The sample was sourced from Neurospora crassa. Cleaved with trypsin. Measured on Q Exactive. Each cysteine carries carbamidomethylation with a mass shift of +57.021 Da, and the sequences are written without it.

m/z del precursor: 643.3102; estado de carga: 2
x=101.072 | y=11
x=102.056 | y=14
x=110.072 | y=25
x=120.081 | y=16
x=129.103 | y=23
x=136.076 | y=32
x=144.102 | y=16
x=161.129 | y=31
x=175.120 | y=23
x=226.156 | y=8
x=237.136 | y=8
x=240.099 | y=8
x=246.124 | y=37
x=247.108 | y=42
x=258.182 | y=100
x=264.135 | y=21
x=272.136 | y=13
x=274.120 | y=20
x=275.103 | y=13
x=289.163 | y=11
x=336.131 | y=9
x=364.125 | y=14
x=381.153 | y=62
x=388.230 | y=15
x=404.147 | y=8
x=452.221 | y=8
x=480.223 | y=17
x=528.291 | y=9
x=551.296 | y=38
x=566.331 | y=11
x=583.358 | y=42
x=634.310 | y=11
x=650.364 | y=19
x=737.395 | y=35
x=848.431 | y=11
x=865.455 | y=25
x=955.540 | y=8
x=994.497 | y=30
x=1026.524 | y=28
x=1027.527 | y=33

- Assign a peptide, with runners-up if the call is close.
  QYEQSVYVNR (near certain, 99%)

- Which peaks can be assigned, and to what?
  y1 at 175.12 | y2 at 289.16 | y3 at 388.23 | y4 at 551.30 | y5 at 650.36 | y6 at 737.40 | y7 at 865.46 | y8 at 994.50 | y2-NH3 at 272.14 | y7-NH3 at 848.43 | b2-H2O at 274.12 | b2-NH3 at 275.10 | b3-NH3 at 404.15 | a1 at 101.07 | a2 at 264.14 | precursor-H2O++ at 634.31 | imm. E at 102.06 | imm. Y at 136.08